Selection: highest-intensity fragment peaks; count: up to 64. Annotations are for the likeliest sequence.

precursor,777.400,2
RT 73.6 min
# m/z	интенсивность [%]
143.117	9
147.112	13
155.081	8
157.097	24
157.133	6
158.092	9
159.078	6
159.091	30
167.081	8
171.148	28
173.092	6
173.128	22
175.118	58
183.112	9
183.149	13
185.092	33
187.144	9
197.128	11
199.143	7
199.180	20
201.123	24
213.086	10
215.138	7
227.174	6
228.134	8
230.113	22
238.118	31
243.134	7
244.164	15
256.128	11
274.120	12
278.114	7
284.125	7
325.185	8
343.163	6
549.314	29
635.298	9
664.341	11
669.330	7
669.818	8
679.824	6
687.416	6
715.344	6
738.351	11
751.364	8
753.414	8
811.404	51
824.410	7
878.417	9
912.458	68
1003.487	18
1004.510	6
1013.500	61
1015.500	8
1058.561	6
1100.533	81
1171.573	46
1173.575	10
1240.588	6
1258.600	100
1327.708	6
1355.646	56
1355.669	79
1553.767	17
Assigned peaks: y1 +R at 175.118; y4 +NFL at 549.314; y5 +D at 664.341; y6 +F at 811.404; y7 +T at 912.458; y8 +T at 1013.500; y9 +S at 1100.533; y10 +A at 1171.573; y11 +S at 1258.600; y12 +P at 1355.669; b2 +VV at 199.143; y1-NH3 at 158.092; y11-H2O at 1240.588; y12-H2O++ at 669.330; y12-NH3++ at 669.818; a2 at 171.148; internal PS-CO at 157.097; internal PS-H2O at 167.081; internal PS at 185.092; internal VP at 197.128; internal PSA-H2O at 238.118; internal PSA at 256.128; internal PSAS at 343.163
What it could be:
1. VVPSASTTFDNFLR (confidence 99%)
PTMs: none
Molecular formula: C70H108N18O22
Share of listed intensity explained: 62%
Bonds covered: 10 of 13
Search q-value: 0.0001
Protein: ADAM DEC1 (ADAMDEC1, O15204)
Protein positions: 279-292
Residues whose order the peaks leave open: N11-L13

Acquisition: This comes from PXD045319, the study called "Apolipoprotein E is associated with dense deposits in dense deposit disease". The biological material was derived from Homo sapiens. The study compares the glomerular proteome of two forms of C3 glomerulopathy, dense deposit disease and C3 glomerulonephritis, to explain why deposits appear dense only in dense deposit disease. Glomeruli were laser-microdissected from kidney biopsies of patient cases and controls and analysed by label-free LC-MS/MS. Recorded for this sample: material: laser-microdissected glomeruli (FFPE kidney biopsy); clinical group: dense deposit disease. Digestion protease: trypsin.